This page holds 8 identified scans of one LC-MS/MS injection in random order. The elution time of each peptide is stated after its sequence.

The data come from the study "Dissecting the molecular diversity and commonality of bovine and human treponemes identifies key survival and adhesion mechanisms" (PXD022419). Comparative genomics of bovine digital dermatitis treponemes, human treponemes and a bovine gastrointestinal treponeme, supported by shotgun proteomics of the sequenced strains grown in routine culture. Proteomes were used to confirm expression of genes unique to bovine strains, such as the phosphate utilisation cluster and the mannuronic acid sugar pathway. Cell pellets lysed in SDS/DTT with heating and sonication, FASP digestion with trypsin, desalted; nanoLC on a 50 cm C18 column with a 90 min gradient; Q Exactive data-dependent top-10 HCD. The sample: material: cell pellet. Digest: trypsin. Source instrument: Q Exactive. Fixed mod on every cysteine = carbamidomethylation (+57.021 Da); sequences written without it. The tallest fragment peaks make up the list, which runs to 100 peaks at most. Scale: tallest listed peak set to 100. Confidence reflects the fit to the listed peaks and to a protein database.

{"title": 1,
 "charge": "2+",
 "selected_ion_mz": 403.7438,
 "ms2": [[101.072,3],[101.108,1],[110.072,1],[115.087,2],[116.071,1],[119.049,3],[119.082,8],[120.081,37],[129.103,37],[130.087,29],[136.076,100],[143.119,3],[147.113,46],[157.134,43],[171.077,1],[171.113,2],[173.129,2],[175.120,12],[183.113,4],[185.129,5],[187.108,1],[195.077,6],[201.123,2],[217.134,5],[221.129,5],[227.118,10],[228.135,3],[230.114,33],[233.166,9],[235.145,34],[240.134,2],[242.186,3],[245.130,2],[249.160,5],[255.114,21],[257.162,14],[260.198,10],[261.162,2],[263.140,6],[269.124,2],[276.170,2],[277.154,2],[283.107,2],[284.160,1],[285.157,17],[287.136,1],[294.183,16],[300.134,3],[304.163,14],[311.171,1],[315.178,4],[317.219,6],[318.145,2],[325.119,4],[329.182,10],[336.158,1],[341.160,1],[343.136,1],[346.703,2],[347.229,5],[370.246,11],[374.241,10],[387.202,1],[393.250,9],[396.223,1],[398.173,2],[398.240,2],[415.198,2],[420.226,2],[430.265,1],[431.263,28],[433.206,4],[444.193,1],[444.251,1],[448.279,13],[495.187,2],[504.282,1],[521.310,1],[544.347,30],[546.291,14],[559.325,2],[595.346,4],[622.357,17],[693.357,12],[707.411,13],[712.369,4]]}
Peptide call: AITQVFK, probable
Peak annotations:
101.072: imm Q
101.108: imm K
120.081: imm F
129.103: y1-H2O
130.087: y1-NH3
147.113: y1
157.134: a2
185.129: b2
276.170: y2-H2O
277.154: y2-NH3
294.183: y2
311.171: TQV-H2O internal
329.182: TQV internal
393.250: y3
396.223: b4-H2O
504.282: y4-NH3
521.310: y4
622.357: y5
Elution time: 33.4 minutes

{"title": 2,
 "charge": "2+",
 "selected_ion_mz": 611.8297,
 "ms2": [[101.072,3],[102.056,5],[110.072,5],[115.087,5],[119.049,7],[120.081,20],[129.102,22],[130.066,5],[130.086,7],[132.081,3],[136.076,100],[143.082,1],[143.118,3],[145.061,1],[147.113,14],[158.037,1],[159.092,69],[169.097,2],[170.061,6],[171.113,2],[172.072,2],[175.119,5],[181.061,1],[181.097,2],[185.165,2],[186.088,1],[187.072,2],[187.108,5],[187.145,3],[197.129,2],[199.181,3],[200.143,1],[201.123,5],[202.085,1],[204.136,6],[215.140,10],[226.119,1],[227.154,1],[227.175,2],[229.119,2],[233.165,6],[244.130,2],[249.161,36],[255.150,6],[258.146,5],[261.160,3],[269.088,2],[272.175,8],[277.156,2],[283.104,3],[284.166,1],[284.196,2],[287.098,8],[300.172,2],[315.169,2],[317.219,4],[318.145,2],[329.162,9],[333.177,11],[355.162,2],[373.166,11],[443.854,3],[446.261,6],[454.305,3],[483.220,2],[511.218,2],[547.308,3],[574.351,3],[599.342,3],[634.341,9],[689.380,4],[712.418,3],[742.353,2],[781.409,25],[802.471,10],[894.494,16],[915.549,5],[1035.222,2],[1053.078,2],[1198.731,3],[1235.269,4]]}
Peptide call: AAWLFSTLGEK, confident
Peak annotations:
102.056: imm E
115.087: a2
120.081: imm F
129.102: y1-H2O
130.086: y1-NH3
143.082: b2
147.113: y1
159.092: imm W
258.146: y2-H2O
315.169: y3-H2O
329.162: b3
333.177: y3
446.261: y4
547.308: y5
634.341: y6
781.409: y7
894.494: y8
Probable co-eluting peptide: YIDGNAGLLILDKELGK (3+, m/z 611.35): y2 204.136, b2 277.156, y3 317.219, y6 689.380, y7 802.471, y8 915.549
Elution time: 62.8 minutes

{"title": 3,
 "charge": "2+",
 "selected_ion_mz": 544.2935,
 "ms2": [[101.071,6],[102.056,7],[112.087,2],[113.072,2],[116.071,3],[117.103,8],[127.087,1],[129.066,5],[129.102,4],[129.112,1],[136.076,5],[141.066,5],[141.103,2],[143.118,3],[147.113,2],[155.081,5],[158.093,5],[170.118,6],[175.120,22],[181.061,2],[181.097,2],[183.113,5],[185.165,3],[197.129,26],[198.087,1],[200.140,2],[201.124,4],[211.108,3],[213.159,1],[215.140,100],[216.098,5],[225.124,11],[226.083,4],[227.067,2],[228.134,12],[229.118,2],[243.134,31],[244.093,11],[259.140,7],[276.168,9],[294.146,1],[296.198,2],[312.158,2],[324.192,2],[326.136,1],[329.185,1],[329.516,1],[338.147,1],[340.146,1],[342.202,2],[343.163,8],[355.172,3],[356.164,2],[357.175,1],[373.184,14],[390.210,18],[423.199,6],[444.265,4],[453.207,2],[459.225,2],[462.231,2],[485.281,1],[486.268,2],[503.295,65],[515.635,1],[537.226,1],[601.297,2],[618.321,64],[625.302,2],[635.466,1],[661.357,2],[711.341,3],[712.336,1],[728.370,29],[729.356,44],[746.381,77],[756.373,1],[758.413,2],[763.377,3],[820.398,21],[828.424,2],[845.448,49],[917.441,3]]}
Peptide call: ELVQDINTR, confident
Peak annotations:
101.071: imm Q
102.056: a1
112.087: imm R-NH3
129.112: imm R
158.093: y1-NH3
175.120: y1
185.165: LV-CO internal
198.087: NT-H2O internal
200.140: VQ-CO internal
201.124: DI-CO internal
213.159: LV internal
215.140: a2
216.098: NT internal
225.124: b2-H2O
228.134: VQ internal
229.118: DI internal
243.134: b2
244.093: QD internal
259.140: y2-NH3
276.168: y2
324.192: b3-H2O
329.185: INT internal
342.202: b3
343.163: VQD internal
357.175: QDI internal
373.184: y3-NH3
390.210: y3
485.281: y4-H2O
486.268: y4-NH3
503.295: y4
601.297: y5-NH3
618.321: y5
728.370: y6-H2O
729.356: y6-NH3
746.381: y6
828.424: y7-NH3
845.448: y7
Elution time: 32.8 minutes

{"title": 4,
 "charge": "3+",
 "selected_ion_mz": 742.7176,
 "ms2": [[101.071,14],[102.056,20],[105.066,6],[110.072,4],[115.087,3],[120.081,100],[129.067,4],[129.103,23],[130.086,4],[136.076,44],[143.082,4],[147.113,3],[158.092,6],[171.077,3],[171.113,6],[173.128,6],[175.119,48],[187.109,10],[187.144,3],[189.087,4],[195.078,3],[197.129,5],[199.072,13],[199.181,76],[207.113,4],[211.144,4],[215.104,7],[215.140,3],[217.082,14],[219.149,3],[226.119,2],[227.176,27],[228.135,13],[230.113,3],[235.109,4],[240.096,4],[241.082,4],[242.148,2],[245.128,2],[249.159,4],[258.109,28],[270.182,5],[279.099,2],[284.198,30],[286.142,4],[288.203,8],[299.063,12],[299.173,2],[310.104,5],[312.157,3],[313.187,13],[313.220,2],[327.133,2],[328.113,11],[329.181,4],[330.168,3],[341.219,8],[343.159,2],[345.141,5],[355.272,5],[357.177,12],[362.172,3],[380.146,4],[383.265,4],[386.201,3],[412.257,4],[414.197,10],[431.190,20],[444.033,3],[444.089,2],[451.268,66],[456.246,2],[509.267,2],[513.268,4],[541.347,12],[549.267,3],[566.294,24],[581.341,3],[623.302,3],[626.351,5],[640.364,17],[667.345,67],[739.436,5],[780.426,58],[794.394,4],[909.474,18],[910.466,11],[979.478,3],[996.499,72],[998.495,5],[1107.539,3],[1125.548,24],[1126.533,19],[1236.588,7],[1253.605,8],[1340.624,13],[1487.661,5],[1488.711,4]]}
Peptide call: IIGVAADVFSQESELTDYLR, confident
Peak annotations:
101.071: imm Q
102.056: imm E
115.087: AA-CO internal
120.081: imm F
136.076: imm Y
143.082: AA internal
158.092: y1-NH3
171.113: IG internal
175.119: y1
187.109: DV-CO internal
187.144: LT-CO internal
189.087: ES-CO internal
197.129: LT-H2O internal
199.072: ES-H2O internal
199.181: a2
207.113: FS-CO internal
215.104: DV internal
215.140: LT internal
217.082: ES internal
227.176: b2
228.135: GVA internal
230.113: QE-CO internal
235.109: FS internal
240.096: QE-H2O internal
242.148: VAA internal
258.109: QE internal
270.182: IGV internal
279.099: DY internal
284.198: b3
286.142: ADV internal
288.203: y2
299.173: GVAA internal
312.157: SEL-H2O internal
327.133: SQE-H2O internal
330.168: SEL internal
341.219: IGVA internal
345.141: SQE internal
355.272: a4
357.177: VAAD internal
362.172: DVF internal
380.146: TDY internal
383.265: b4
451.268: y3
549.267: y4-NH3
566.294: y4
640.364: b7
667.345: y5
739.436: b8
780.426: y6
909.474: y7
979.478: y8-NH3
996.499: y8
1107.539: y9-H2O
1125.548: y9
1236.588: y10-NH3
1253.605: y10
1340.624: y11
Elution time: 79.3 minutes

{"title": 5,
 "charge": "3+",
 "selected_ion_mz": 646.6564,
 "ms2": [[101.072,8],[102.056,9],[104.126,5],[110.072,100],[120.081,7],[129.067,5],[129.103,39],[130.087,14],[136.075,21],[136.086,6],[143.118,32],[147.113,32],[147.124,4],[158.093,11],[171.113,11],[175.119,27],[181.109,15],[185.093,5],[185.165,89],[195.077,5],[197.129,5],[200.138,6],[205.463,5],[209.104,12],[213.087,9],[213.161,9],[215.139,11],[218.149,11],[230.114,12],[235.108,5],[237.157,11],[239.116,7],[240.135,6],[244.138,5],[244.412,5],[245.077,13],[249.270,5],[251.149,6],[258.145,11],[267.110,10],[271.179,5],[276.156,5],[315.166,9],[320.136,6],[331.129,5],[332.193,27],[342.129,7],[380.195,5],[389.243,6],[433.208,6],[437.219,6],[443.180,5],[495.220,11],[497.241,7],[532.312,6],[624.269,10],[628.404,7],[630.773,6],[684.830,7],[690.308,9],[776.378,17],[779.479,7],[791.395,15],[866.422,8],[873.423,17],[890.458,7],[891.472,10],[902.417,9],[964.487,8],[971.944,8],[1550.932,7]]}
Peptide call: LVDEIHEAGTPDETVNAK, confident
Peak annotations:
101.072: AG-CO internal
102.056: imm E
110.072: imm H
129.067: AG internal
129.103: y1-H2O
130.087: y1-NH3
147.113: y1
185.093: PD-CO internal
185.165: a2
200.138: y2-H2O
213.087: PD internal
213.161: b2
218.149: y2
230.114: AGT internal
239.116: HE-CO internal
245.077: DE internal
251.149: IH internal
258.145: y5-NH3++
267.110: HE internal
315.166: y3-NH3
332.193: y3
342.129: PDE internal
380.195: EIH internal
437.219: y8++
443.180: TPDE internal
495.220: DEIH internal
532.312: y5
684.830: y13++
776.378: y7
873.423: y8
964.487: b9
Elution time: 34.7 minutes

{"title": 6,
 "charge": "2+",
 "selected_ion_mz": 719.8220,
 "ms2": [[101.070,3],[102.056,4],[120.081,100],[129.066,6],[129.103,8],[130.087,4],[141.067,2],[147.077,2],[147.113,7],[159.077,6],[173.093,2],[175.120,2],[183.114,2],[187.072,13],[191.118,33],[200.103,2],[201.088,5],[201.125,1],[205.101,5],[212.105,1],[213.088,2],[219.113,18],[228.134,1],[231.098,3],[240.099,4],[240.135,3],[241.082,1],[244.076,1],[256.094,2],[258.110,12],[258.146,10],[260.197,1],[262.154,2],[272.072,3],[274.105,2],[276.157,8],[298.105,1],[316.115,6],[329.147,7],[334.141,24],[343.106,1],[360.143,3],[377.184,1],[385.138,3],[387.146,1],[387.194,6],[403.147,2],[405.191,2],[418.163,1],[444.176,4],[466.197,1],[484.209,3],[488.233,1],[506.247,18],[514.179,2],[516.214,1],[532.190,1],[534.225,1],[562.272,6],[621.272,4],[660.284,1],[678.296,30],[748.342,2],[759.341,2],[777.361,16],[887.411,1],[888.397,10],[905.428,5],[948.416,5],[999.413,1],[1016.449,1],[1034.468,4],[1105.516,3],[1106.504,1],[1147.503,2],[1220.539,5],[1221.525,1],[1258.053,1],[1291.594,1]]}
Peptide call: FADAEQVGDTEEK, confident
Peak annotations:
101.070: imm Q
102.056: imm E
120.081: imm F
129.103: y1-H2O
130.087: y1-NH3
147.113: y1
159.077: AD-CO internal
173.093: AE-CO internal
187.072: AD internal
191.118: a2
201.088: AE internal
213.088: TE-H2O internal
219.113: b2
228.134: QV internal
231.098: TE internal
240.099: EQ-H2O internal
256.094: GDT-H2O internal
258.110: EQ internal
258.146: y2-H2O
274.105: GDT internal
276.157: y2
298.105: DAE-H2O internal
316.115: DAE internal
329.147: AEQ internal
334.141: b3
360.143: TEE internal
387.194: y3-H2O
403.147: GDTE internal
444.176: DAEQ internal
488.233: y4-H2O
506.247: y4
516.214: b5-H2O
534.225: b5
621.272: y5
660.284: y6-H2O
678.296: y6
759.341: y7-H2O
777.361: y7
887.411: y8-H2O
888.397: y8-NH3
905.428: y8
1016.449: b10-H2O
1034.468: y9
1105.516: y10
1220.539: y11
Elution time: 29.8 minutes

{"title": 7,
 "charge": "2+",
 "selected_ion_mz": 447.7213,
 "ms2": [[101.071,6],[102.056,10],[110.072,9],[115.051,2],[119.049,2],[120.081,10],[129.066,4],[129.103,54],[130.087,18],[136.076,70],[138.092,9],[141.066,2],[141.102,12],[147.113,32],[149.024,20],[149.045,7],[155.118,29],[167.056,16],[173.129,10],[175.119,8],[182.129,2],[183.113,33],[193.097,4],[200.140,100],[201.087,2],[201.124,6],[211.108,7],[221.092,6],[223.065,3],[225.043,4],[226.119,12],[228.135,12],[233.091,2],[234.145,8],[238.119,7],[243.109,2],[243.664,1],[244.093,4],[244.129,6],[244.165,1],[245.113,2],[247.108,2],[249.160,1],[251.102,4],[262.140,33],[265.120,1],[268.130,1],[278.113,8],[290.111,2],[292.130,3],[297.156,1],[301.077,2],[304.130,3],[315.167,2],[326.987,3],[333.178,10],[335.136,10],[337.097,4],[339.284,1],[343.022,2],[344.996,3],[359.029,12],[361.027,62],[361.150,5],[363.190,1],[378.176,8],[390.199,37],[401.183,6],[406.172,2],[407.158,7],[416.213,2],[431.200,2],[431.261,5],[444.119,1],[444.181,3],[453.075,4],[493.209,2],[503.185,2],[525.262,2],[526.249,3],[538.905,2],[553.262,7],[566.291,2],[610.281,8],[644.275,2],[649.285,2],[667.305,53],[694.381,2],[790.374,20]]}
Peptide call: NLGGYGADK, confident
Peak annotations:
101.071: GA-CO internal
115.051: GG internal
129.066: GA internal
129.103: y1-H2O
130.087: y1-NH3
136.076: imm Y
147.113: y1
193.097: GY-CO internal
200.140: a2
211.108: b2-NH3
221.092: GY internal
228.135: b2
244.093: GAD internal
244.129: y2-H2O
245.113: y2-NH3
262.140: y2
268.130: b3-NH3
278.113: GGY internal
292.130: YGA internal
315.167: y3-H2O
333.178: y3
335.136: GGYG internal
390.199: y4
407.158: YGAD internal
553.262: y5
610.281: y6
667.305: y7
Elution time: 22.9 minutes

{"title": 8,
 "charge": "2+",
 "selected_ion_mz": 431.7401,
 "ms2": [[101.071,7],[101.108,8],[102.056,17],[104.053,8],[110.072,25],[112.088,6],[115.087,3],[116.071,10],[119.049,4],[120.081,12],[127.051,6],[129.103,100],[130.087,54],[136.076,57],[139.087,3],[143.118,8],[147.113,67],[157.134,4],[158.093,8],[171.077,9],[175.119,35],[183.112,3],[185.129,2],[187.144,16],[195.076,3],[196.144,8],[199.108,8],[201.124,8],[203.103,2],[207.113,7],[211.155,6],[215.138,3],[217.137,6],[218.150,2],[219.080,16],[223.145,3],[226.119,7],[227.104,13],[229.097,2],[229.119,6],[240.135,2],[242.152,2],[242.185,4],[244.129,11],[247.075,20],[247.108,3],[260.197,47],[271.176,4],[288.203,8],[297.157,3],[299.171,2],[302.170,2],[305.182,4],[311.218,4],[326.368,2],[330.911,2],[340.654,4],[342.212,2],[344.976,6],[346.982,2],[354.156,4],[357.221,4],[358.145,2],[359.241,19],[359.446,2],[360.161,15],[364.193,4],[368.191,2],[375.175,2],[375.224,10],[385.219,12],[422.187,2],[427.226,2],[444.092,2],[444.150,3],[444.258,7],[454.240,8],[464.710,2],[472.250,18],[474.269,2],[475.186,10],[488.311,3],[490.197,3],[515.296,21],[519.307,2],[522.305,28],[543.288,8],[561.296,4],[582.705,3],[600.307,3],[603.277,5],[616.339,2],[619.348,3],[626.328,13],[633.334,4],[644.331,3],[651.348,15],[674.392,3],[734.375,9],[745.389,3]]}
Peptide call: KDMIDLK, confident
Peak annotations:
101.108: a1
104.053: imm M
129.103: y1-H2O
130.087: y1-NH3
147.113: y1
226.119: b2-H2O
227.104: b2-NH3
242.185: y2-H2O
244.129: b2
260.197: y2
358.145: b3-NH3
360.161: DMI internal
375.175: b3
375.224: y3
475.186: DMID internal
488.311: y4
603.277: b5
619.348: y5
734.375: y6
Elution time: 27.8 minutes